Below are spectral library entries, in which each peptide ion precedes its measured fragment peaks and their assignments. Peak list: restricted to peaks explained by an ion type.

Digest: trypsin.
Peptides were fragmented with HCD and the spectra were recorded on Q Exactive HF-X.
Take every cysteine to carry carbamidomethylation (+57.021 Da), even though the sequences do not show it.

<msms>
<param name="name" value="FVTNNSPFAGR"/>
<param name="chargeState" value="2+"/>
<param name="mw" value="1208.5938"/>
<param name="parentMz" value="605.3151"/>
<productMz>120.083 175.122 201.126 216.101 219.152 232.144 247.148 303.181 330.144 348.198 450.252 473.236 473.730 547.306 596.310 596.803 634.339 731.355 748.383 845.402 862.429 945.459 946.449 963.477 1062.542</productMz>
<intensity>66 5 32 14 100 13 39 9 5 8 6 4 4 59 5 5 34 5 32 5 29 4 13 87 3</intensity>
<assignment>"F immonium" "y(1)" "internal-VT" "internal-TN" "a(2)" "y(2)" "b(2)" "y(3)" "internal-TNN" "b(3)" "y(4)" "y(9)-H2O 2+" "y(9)-NH3 2+" "y(5)" "precursor-H2O 2+" "precursor-NH3 2+" "y(6)" "y(7)-NH3" "y(7)" "y(8)-NH3" "y(8)" "y(9)-H2O" "y(9)-NH3" "y(9)" "y(10)"</assignment>
</msms>
Certainty: 99%

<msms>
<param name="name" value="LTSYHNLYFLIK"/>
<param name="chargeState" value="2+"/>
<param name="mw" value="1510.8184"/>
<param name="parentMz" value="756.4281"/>
<productMz>110.073 120.083 129.104 130.088 136.078 147.115 187.147 215.142 260.201 261.164 284.165 373.286 520.359 524.311 649.360 699.884 716.346 747.418 829.433 910.554 992.494 1047.614 1139.569 1252.656 1297.719</productMz>
<intensity>56 50 60 46 49 100 37 32 70 19 41 24 23 51 42 36 20 29 22 44 38 47 56 38 24</intensity>
<assignment>"H immonium" "F immonium" "y(1)-H2O" "y(1)-NH3" "Y immonium" "y(1)" "a(2)" "b(2)" "y(2)" "internal-FL" "b(3)-H2O" "y(3)" "y(4)" "y(8) 2+" "y(10) 2+" "y(11) 2+" "b(6)" "precursor-H2O 2+" "b(7)" "y(7)" "b(8)" "y(8)" "b(9)" "b(10)" "y(10)"</assignment>
</msms>
Certainty: 99%

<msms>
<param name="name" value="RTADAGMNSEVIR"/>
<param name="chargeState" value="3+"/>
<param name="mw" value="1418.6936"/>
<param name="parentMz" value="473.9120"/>
<productMz>102.057 104.055 175.122 202.085 217.085 258.134 271.180 288.207 387.277 444.227 515.265 516.325 544.291 554.274 572.287 603.355 675.334 699.387 700.374 703.328 717.399 817.373 831.413 848.446</productMz>
<intensity>4 48 22 4 4 3 4 16 32 35 13 19 9 4 100 33 16 8 25 25 36 6 4 3</intensity>
<assignment>"E immonium" "M immonium" "y(1)" "internal-NS" "internal-SE" "b(5) 2+" "y(2)-NH3" "y(2)" "y(3)" "b(4)" "b(5)" "y(4)" "a(6)" "b(6)-H2O" "b(6)" "y(5)" "a(7)" "y(6)-H2O" "y(6)-NH3" "b(7)" "y(6)" "b(8)" "y(7)-NH3" "y(7)"</assignment>
</msms>
Certainty: 99%